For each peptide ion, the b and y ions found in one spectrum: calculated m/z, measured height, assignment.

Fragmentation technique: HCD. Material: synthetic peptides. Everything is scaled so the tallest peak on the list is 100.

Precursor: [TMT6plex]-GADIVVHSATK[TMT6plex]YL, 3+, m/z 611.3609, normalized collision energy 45
'287.1917' '2' b(1),
'358.2288' '4' b(2),
'461.2714' '1' b(7)++,
'473.2557' '100' b(3),
'504.7874' '1' b(8)++,
'586.3398' '56' b(4),
'652.4232' '4' y(3),
'685.4082' '38' b(5),
'753.4708' '5' y(4),
'784.4766' '10' b(6),
'824.5079' '4' y(5),
'911.5400' '6' y(6)

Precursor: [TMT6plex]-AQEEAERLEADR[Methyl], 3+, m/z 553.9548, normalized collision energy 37
'189.1346' '100' y(1),
'301.2073' '14' b(1),
'304.1616' '4' y(2),
'375.1987' '22' y(3),
'387.2169' '19' y(6)++,
'429.2659' '18' b(2),
'451.7382' '2' y(7)++,
'487.2567' '30' y(8)++,
'504.2412' '20' y(4),
'522.2696' '12' b(7)++,
'551.7780' '18' y(9)++,
'558.3085' '32' b(3),
'578.8116' '2' b(8)++,
'616.2993' '2' y(10)++,
'617.3253' '22' y(5),
'643.3329' '11' b(9)++,
'678.8515' '3' b(10)++,
'680.3286' '4' y(11)++,
'687.3511' '27' b(4),
'736.3649' '27' b(11)++,
'758.3882' '12' b(5),
'887.4308' '7' b(6)

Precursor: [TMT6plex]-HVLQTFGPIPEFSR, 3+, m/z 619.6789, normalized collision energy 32
'175.1190' '6' y(1),
'233.6524' '2' b(2)++,
'290.1944' '6' b(3)++,
'318.1610' '14' y(5)++,
'354.2237' '34' b(4)++,
'367.2291' '16' b(1),
'404.7476' '23' b(5)++,
'409.2194' '9' y(3),
'423.2294' '2' y(7)++,
'466.2975' '30' b(2),
'478.2818' '1' b(6)++,
'506.7925' '11' b(7)++,
'538.2620' '4' y(4),
'555.3189' '2' b(8)++,
'579.3816' '44' b(3),
'635.3148' '100' y(5),
'707.4402' '19' b(4),
'748.3988' '6' y(6),
'808.4879' '14' b(5),
'845.4516' '47' y(7),
'902.4730' '69' y(8),
'955.5563' '9' b(6),
'1012.5778' '16' b(7),
'1049.5415' '18' y(9),
'1150.5891' '12' y(10),
'1222.7146' '1' b(9),
'1278.6477' '1' y(11)

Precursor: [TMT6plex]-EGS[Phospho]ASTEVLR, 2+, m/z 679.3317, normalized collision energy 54
'175.1190' '100' y(1),
'288.2030' '12' y(2),
'359.2128' '34' b(1),
'387.2714' '14' y(3),
'416.2343' '17' b(2),
'516.3140' '4' y(4)